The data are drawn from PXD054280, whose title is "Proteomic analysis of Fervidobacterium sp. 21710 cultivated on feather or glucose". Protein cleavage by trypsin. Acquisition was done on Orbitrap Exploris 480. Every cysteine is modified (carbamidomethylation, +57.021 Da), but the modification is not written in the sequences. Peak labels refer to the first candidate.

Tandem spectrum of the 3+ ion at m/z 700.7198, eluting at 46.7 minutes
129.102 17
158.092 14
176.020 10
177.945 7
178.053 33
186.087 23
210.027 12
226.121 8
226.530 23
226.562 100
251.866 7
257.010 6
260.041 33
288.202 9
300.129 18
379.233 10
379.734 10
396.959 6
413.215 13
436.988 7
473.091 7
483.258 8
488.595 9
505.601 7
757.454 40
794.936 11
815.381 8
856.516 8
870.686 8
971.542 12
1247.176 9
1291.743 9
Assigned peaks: y_1-H2O at 129.102; a_2 at 158.092; b_2 at 186.087; b_3 at 300.129; y_7++ at 379.233; b_4 at 413.215; internal-PASNL at 483.258; y_7 at 757.454; y_14++ at 794.936; y_8 at 856.516; y_9 at 971.542
Match: NANLVFKDQVDVPASNLKK
Confidence: probable, 90%
Alternative assignments: none in contention
Modifications: none
Chemical formula: C93H154N26O29
Precursor mass error: +0.0 ppm
Explained intensity: 35%
Bonds covered: 7 of 18
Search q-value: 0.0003
Residues whose order the peaks leave open: N1-A2, F6-V10, P13-K19